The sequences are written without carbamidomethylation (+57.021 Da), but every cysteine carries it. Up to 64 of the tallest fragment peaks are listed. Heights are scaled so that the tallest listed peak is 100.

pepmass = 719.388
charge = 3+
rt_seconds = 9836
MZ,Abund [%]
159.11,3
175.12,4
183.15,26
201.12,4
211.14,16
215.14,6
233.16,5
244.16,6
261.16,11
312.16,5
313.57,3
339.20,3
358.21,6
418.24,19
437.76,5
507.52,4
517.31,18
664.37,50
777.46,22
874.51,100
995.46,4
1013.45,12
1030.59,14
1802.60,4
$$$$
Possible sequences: {"LFFIM[+15.9949]EDTIGVPLFVGSVR": 0.99}
Elemental formula: C102H158N22O27S; Calculated monoisotopic mass: 2155.1387 Da; Intensity explained: 91%; Bond coverage: 9 of 18; Order not shown by the fragments: L1-F2, F3-T8, G10-V11, G16-V18
What each peak is: y(1) (175.12) | internal PL-CO (183.15) | internal PL (211.14) | internal TI (215.14) | a(2) (233.16) | b(2) (261.16) | internal PLF (358.21) | y(4) (418.24) | y(8)^2+ (437.76) | y(5) (517.31) | y(6) (664.37) | y(7) (777.46) | y(8) (874.51) | b(8)-H2O (995.46) | b(8) (1013.45) | y(10) (1030.59)

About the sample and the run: Protease: trypsin. Instrument = Q Exactive Plus.